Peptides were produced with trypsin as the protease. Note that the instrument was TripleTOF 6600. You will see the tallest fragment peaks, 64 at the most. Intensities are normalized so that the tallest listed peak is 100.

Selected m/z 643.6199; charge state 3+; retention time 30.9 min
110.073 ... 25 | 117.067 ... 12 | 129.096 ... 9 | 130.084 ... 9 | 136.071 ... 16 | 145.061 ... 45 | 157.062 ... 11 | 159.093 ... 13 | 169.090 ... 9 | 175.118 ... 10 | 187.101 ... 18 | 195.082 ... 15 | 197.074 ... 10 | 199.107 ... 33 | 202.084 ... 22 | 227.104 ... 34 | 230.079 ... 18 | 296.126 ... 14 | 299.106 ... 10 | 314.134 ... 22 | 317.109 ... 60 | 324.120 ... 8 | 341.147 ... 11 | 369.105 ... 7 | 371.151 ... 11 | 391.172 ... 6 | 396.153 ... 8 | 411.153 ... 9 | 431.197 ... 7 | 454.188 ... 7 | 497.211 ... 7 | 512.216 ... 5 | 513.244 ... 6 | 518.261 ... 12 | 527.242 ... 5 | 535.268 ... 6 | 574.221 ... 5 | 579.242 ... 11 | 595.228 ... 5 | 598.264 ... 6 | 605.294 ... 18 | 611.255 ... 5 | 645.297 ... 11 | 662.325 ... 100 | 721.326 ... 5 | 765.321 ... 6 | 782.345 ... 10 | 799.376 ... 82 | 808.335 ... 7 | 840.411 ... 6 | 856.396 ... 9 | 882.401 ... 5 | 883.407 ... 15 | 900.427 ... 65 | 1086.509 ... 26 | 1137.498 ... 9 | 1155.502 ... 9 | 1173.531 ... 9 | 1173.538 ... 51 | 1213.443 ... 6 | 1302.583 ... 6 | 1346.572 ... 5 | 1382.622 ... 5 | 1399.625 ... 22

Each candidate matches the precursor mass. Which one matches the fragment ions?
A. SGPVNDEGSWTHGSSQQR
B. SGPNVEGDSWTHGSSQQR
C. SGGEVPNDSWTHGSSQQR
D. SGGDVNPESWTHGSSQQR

Select D (SGGDVNPESWTHGSSQQR). Matched b and y ions per candidate: 9 for A, 9 for B, 11 for C and 13 for D.

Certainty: 99%
Fragment assignments: imm H (110.073) | a2 (117.067) | b2 (145.061) | imm W (159.093) | y1 (175.118) | internal PE-CO (199.107) | b3 (202.084) | internal PE (227.104) | internal GGD (230.079) | internal PES-H2O (296.126) | internal PES (314.134) | b4 (317.109) | internal NPE (341.147) | b6-H2O (512.216) | y4 (518.261) | y5 (605.294) | y6-NH3 (645.297) | y6 (662.325) | y7-NH3 (782.345) | y7 (799.376) | y8-H2O (882.401) | y8-NH3 (883.407) | y8 (900.427) | y9 (1086.509) | y10 (1173.538) | y11 (1302.583) | y12-NH3 (1382.622) | y12 (1399.625)